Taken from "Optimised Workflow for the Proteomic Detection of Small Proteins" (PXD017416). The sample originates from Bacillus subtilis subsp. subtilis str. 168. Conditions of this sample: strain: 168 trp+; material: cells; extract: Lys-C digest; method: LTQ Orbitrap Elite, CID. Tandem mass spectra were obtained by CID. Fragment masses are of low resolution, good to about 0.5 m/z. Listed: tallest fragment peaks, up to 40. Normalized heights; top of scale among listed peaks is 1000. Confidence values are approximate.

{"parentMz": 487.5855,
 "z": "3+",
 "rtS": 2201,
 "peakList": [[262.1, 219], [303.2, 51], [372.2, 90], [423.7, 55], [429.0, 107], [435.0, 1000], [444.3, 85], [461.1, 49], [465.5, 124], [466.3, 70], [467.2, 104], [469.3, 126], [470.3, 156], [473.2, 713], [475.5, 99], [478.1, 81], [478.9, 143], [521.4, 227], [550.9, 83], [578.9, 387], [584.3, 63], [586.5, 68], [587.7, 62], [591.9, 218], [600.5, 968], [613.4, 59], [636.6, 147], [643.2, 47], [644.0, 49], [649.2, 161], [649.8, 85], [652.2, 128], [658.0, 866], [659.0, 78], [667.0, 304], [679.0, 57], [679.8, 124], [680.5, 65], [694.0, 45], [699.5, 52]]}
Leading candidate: no reliable match
Precursor neutral mass: 1459.735 Da